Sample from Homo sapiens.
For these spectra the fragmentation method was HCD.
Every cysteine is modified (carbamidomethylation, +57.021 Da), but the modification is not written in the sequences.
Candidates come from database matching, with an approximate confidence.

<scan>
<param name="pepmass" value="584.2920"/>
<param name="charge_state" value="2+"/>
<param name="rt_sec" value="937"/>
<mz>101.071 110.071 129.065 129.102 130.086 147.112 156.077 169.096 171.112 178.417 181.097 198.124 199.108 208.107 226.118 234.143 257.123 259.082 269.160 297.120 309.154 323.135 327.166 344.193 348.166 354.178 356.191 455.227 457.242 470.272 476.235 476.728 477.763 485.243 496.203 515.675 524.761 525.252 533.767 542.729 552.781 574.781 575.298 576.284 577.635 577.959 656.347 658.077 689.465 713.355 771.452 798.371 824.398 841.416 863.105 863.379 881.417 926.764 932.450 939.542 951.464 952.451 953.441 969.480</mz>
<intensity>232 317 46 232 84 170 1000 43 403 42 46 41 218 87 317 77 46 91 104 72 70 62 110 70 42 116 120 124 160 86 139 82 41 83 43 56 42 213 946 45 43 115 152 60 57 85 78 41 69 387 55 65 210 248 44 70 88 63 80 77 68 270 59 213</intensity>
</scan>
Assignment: TPQQGAQTSLH
Certainty: very strong, 99%
Mods: none
Chemical formula: C48H78N16O18
Protein: Retinol dehydrogenase 11 (RDH11, Q8TC12)
Organism: Homo sapiens
Neutral mass: 1166.569 Da
Residues whose order the peaks leave open: A6-Q7
Peak assignments: 101.071 is imm Q, 110.071 is imm H, 129.065 is int GA, 156.077 is y1, 171.112 is a2, 181.097 is b2-H2O, 198.124 is int PQ-CO, 199.108 is b2, 226.118 is int PQ, 257.123 is int QQ, 269.160 is y2, 309.154 is b3-H2O, 327.166 is b3, 354.178 is int PQQ, 356.191 is y3, 455.227 is b4, 457.242 is y4, 476.235 is y9-H2O++, 476.728 is y9-NH3++, 485.243 is y9++, 524.761 is y10-H2O++, 525.252 is y10-NH3++, 533.767 is y10++, 656.347 is y6, 713.355 is y7, 824.398 is y8-NH3, 841.416 is y8, 881.417 is b9-H2O, 951.464 is y9-H2O, 952.451 is y9-NH3, 969.480 is y9